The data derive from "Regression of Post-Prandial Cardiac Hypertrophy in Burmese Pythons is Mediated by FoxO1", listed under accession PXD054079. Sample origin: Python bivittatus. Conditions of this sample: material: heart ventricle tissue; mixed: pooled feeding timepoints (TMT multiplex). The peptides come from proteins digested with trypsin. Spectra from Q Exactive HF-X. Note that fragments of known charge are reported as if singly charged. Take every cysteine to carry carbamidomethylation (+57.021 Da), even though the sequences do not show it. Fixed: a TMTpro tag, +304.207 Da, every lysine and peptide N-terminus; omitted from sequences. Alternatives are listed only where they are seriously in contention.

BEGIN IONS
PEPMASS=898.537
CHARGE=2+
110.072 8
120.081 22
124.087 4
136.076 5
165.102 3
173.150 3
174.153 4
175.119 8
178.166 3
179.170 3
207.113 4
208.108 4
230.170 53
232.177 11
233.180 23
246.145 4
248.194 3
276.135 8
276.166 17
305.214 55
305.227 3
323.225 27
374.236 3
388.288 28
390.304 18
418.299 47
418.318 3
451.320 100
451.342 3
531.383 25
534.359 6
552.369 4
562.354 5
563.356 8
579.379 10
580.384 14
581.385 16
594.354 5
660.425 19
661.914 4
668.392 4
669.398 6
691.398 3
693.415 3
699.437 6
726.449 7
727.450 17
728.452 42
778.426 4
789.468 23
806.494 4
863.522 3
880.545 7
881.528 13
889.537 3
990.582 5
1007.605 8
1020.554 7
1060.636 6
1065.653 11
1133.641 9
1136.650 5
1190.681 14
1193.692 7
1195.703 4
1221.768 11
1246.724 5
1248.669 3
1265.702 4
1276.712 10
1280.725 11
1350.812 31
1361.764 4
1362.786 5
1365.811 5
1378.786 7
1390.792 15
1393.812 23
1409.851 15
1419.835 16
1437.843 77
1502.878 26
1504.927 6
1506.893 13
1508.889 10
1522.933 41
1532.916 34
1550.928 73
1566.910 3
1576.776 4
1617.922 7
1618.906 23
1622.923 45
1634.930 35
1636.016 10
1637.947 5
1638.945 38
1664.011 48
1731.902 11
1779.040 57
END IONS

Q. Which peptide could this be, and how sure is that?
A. LLEEKESLIN (prob. 0.99)

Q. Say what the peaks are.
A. 246.145 = y2, 305.214 = cleaved tag, 390.304 = a1, 418.299 = b1, 531.383 = b2, 660.425 = b3, 691.398 = EEK internal, 778.426 = EKES internal, 789.468 = b4, 889.537 = prec-H2O²⁺, 990.582 = y6-NH3, 1007.605 = y6, 1136.650 = y7, 1221.768 = b5, 1248.669 = y8-NH3, 1265.702 = y8, 1350.812 = b6, 1378.786 = y9, 1409.851 = a7, 1419.835 = b7-H2O, 1437.843 = b7, 1522.933 = a8, 1532.916 = b8-H2O, 1550.928 = b8, 1636.016 = a9, 1664.011 = b9

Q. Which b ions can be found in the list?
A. b1, b2, b3, b4, b5, b6, b7, b8 and b9.

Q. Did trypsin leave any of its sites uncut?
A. The chain stayed uncut after K5, which makes 1.

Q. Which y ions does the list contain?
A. y2, y6, y7, y8 and y9.